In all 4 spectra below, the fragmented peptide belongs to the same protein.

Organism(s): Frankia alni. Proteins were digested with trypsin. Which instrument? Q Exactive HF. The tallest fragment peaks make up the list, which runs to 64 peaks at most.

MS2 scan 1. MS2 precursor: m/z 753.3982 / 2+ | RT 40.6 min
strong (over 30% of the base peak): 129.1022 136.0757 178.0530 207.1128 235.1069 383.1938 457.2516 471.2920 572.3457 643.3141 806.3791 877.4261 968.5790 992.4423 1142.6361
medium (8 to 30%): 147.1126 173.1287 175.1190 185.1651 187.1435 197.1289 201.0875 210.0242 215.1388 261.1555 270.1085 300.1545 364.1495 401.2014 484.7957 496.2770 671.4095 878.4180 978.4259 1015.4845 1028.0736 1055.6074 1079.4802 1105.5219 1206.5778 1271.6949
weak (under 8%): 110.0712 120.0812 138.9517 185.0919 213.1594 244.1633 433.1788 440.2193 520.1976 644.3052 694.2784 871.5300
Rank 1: YAESSPSIVTPLNK (confidence 0.99)
Peak identities: y1-H2O 129.1022; imm. Y 136.0757; y1 147.1126; int. SP 185.0919; int. IV-CO 185.1651; int. AE 201.0875; a2 207.1128; int. IV 213.1594; b2 235.1069; y2 261.1555; b3 364.1495; b4-H2O 433.1788; y4 471.2920; y9^2 484.7957; b5-H2O 520.1976; y5 572.3457; y6 671.4095; y8 871.5300; y9 968.5790; y10 1055.6074; y11 1142.6361; y12 1271.6949
Probably mixed in: ADLTIDAYGEPANR (2+, m/z 753.36): y1 175.1190; b3 300.1545; b4 401.2014; y4 457.2516; y6 643.3141; y7 806.3791; y9 992.4423; y10 1105.5219; y11 1206.5778

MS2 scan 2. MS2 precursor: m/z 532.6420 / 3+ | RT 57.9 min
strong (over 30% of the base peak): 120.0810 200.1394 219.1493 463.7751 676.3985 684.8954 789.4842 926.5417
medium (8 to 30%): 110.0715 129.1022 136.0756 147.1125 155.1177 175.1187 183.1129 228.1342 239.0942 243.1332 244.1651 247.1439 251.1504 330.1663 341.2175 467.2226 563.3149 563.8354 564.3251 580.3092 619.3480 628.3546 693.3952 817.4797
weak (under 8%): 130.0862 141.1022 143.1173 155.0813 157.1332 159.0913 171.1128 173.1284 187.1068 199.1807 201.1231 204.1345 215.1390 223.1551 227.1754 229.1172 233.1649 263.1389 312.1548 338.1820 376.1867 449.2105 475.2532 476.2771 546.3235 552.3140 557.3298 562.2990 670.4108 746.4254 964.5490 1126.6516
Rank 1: NLLESIHILSTISR (confidence 0.99)
Peak identities: imm. H 110.0715; int. SI-CO 173.1284; y1 175.1187; int. SI-H2O 183.1129; int. LL-CO 199.1807; a2 200.1394; int. SI 201.1231; int. TI 215.1390; int. IH-CO 223.1551; int. LL 227.1754; b2 228.1342; int. LE 243.1332; int. IH 251.1504; int. LES-H2O 312.1548; int. LES 330.1663; int. SIH 338.1820; b3 341.2175; y8^2 463.7751; int. ESIH 467.2226; y4 476.2771; b10-NH3^2 552.3140; y5 563.3149; y10^2 563.8354; y11-H2O^2 619.3480; y11^2 628.3546; y6 676.3985; y12^2 684.8954; y7 789.4842; y8 926.5417; y10 1126.6516

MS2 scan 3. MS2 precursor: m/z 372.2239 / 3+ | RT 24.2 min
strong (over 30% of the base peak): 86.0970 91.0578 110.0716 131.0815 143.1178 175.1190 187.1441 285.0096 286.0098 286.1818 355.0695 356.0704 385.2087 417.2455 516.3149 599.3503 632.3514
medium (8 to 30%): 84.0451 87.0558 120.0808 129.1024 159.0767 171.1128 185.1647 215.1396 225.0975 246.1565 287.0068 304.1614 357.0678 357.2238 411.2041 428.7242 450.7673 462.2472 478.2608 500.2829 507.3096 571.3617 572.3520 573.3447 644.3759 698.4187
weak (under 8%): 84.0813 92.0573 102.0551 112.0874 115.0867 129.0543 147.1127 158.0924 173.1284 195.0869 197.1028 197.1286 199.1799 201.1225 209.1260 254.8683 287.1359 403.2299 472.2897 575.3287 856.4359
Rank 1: TIREVVIER (confidence 0.99)
Peak identities: imm. E-H2O 84.0451; imm. L/I 86.0970; imm. E 102.0551; imm. R-NH3 112.0874; y1-NH3 158.0924; y1 175.1190; a2 187.1441; b2-H2O 197.1286; y3^2 209.1260; b2 215.1396; y2-NH3 287.1359; y2 304.1614; y3 417.2455; y7^2 450.7673; a4 472.2897; b4 500.2829; y8^2 507.3096; y4 516.3149; b5 599.3503; b6 698.4187

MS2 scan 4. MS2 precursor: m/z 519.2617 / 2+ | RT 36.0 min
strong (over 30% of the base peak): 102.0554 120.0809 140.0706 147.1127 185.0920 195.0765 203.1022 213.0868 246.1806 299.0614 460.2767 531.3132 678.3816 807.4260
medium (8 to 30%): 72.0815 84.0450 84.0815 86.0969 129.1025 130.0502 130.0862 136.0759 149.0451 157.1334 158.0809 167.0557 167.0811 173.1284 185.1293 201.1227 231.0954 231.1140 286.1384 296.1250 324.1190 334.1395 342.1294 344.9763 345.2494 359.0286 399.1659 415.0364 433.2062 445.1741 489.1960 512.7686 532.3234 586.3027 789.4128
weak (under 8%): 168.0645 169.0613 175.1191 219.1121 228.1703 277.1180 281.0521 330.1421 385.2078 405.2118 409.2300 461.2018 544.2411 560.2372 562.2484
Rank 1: ETEFADVVK (confidence 0.99)
Peak identities: imm. V 72.0815; imm. E-H2O 84.0450; imm. K-NH3 84.0815; a1 102.0554; imm. F 120.0809; y1-H2O 129.1025; y1-NH3 130.0862; y1 147.1127; a2 203.1022; b2-H2O 213.0868; int. FA 219.1121; y2-H2O 228.1703; b2 231.0954; y2 246.1806; int. EF 277.1180; int. ADV 286.1384; int. FAD 334.1395; b3-H2O 342.1294; y3 345.2494; int. ADVV 385.2078; int. FADV 433.2062; y4 460.2767; b4-H2O 489.1960; y5 531.3132; b5-H2O 560.2372; y6 678.3816; y7-H2O 789.4128; y7 807.4260

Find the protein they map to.
Fumarate hydratase class II (fumC, Q0RCP9).

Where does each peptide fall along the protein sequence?
ETEFADVVK (188-196), NLLESIHILSTISR (381-394), YAESSPSIVTPLNK (414-427), TIREVVIER (447-455).

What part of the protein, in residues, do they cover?
46 out of 480 residues (10%).